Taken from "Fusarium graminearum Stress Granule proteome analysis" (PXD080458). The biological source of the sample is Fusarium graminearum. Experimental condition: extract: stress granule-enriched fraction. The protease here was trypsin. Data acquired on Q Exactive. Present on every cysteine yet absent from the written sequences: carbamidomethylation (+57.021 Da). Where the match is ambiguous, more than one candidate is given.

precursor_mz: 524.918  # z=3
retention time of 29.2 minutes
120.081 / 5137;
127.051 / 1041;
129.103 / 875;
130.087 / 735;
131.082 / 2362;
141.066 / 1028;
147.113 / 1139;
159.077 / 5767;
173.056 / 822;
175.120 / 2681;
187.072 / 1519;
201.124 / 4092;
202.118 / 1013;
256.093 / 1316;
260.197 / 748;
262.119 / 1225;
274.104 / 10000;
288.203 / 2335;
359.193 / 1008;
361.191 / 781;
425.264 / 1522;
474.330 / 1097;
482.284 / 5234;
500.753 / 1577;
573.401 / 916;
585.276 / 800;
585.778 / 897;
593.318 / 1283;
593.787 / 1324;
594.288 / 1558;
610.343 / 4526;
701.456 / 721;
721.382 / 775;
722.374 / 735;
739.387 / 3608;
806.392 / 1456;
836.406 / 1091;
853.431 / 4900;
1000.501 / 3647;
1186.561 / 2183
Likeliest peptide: TGDIGEFNEQGHLR 0.99
Chemical formula: C66H101N21O24; Intensity explained: 82%; Protein match: AMP-dependent synthetase/ligase domain-containing protein (FUG_LOCUS588, A0A2H3FY02); Protein positions: 536-549; Precursor neutral mass: 1571.732 Da
Fragment annotation:
y1: 175.120
y2: 288.203
y3: 425.264
y4: 482.284
y5: 610.343
y6: 739.387
y7: 853.431
y8: 1000.501
y8^2: 500.753
y10: 1186.561
y10^2: 593.787
b2: 159.077
b3: 274.104
y5-NH3: 593.318
y6-H2O: 721.382
y6-H2O^2: 361.191
y7-NH3: 836.406
y10-NH3^2: 585.276
b2-H2O: 141.066
b3-H2O: 256.093
a2: 131.082
internal-GD: 173.056
internal-GE: 187.072
internal-FN: 262.119
F immonium: 120.081
y10-NH3^2 isotope: 585.778
y10^2 isotope: 594.288